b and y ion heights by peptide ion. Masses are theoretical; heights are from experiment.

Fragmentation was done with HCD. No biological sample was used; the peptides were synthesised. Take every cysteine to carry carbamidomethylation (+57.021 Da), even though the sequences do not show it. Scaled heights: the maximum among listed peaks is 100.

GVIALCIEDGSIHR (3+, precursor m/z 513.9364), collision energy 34
```
157.097  21 (b2),
175.119  19 (y1),
270.181  23 (b3),
285.161  4 (y5^2),
312.178  16 (y2),
341.218  9 (b4),
342.675  1 (y6^2),
407.196  3 (y7^2),
425.262  7 (y3),
463.738  7 (y8^2),
512.294  6 (y4),
543.753  31 (y9^2),
569.315  52 (y5),
600.296  17 (y10^2),
635.814  10 (y11^2),
684.342  51 (y6),
692.356  4 (y12^2),
813.385  100 (y7),
926.469  68 (y8),
1086.500  39 (y9),
1199.584  6 (y10),
1270.621  3 (y11)
```

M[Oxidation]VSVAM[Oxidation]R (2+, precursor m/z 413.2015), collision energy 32
```
175.119  24 (y1),
247.111  28 (b2),
322.154  8 (y2),
334.143  8 (b3),
339.684  10 (y6^2),
393.191  40 (y3),
492.260  20 (y4),
579.292  100 (y5),
678.360  12 (y6)
```

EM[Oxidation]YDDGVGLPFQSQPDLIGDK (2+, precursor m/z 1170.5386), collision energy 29
```
262.140  2 (y2),
277.085  9 (b2),
319.161  20 (y3),
432.245  6 (y4),
440.149  4 (b3),
545.329  6 (y5),
660.356  2 (y6),
672.843  4 (y12^2),
757.409  47 (y7),
826.292  6 (b7),
883.314  2 (b8),
885.468  5 (y8),
972.500  13 (y9),
996.398  12 (b9),
1032.500  5 (y19^2),
1100.558  7 (y10),
1247.627  3 (y11),
1344.679  100 (y12),
1457.763  6 (y13),
1514.785  31 (y14),
1583.668  2 (b14),
1613.853  4 (y15),
1670.875  7 (y16),
1785.902  2 (y17),
1900.929  2 (y18)
```

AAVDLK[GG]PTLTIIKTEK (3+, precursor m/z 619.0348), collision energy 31
```
143.081  43 (b2),
147.113  10 (y1),
242.150  14 (b3),
276.155  4 (y2),
309.695  2 (y5^2),
357.177  16 (b4),
366.237  6 (y6^2),
377.203  17 (y3),
416.761  10 (y7^2),
470.261  6 (b5),
473.303  5 (y8^2),
505.298  21 (y4),
523.826  2 (y9^2),
572.353  62 (y10^2),
618.382  39 (y5),
693.422  69 (y11^2),
712.399  14 (b6),
731.466  24 (y6),
749.964  24 (y12^2),
807.477  60 (y13^2),
832.514  41 (y7),
857.011  30 (y14^2),
892.530  4 (y15^2),
910.499  5 (b8),
945.598  10 (y8),
1023.583  3 (b9),
1046.646  8 (y9),
1124.631  3 (b10),
1143.698  100 (y10)
```

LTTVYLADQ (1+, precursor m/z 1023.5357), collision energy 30
```
147.076  54 (y1),
215.139  30 (b2),
262.103  100 (y2),
316.187  30 (b3),
333.140  45 (y3),
415.255  57 (b4),
446.225  33 (y4),
578.318  54 (b5),
609.288  43 (y5),
691.403  16 (b6)
```

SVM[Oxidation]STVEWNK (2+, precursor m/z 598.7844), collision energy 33
```
147.113  55 (y1),
187.108  63 (b2),
261.156  54 (y2),
334.143  27 (b3),
447.235  65 (y3),
505.734  7 (y8^2),
576.278  56 (y4),
675.346  38 (y5),
776.394  36 (y6),
863.426  100 (y7),
1010.461  65 (y8)
```

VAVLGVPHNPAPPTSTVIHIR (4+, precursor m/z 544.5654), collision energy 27
```
171.113  34 (b2),
175.119  2 (y1),
269.677  2 (y4^2),
270.181  23 (b3),
288.203  1 (y2),
319.211  1 (y5^2),
369.735  2 (y6^2),
374.221  2 (y10^3),
383.265  3 (b4),
413.251  2 (y7^2),
425.262  6 (y3),
440.287  3 (b5),
512.301  5 (y9^2),
513.951  2 (y14^3),
538.346  13 (y4),
539.355  5 (b6),
546.302  19 (y15^3),
560.827  100 (y10^2),
598.332  16 (y17^3),
630.019  3 (b19^3),
636.027  16 (y18^3),
637.414  5 (y5),
644.872  6 (y12^2),
669.050  5 (y19^3),
692.729  2 (y20^3),
701.894  3 (y13^2),
738.462  4 (y6),
770.423  1 (y14^2),
818.950  11 (y15^2),
819.454  12 (b17^2),
825.494  7 (y7),
887.510  2 (b9),
896.995  5 (y17^2),
926.542  5 (y8),
953.536  2 (y18^2),
1023.595  13 (y9),
1055.600  1 (b11),
1120.647  12 (y10)
```

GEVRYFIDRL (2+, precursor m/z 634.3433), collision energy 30
```
187.071  5 (b2),
288.203  30 (y2),
403.230  3 (y3),
442.241  3 (b4),
516.314  3 (y4),
541.311  100 (y8^2),
568.796  15 (b9^2),
605.304  7 (b5),
663.382  7 (y5),
752.373  5 (b6),
826.446  12 (y6),
865.457  7 (b7),
980.484  32 (b8)
```

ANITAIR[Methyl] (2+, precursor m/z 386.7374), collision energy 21
```
186.087  68 (b2),
189.135  6 (y1),
294.197  8 (y5^2),
299.171  10 (b3),
302.219  9 (y2),
351.219  4 (y6^2),
373.256  56 (y3),
400.219  3 (b4),
474.303  100 (y4),
587.388  56 (y5),
701.430  3 (y6)
```

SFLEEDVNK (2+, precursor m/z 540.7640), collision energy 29
```
147.113  3 (y1),
235.108  57 (b2),
261.156  16 (y2),
348.192  8 (b3),
360.224  7 (y3),
423.714  12 (y7^2),
475.251  9 (y4),
477.234  2 (b4),
497.248  3 (y8^2),
604.294  29 (y5),
733.336  61 (y6),
846.420  100 (y7),
993.489  1 (y8)
```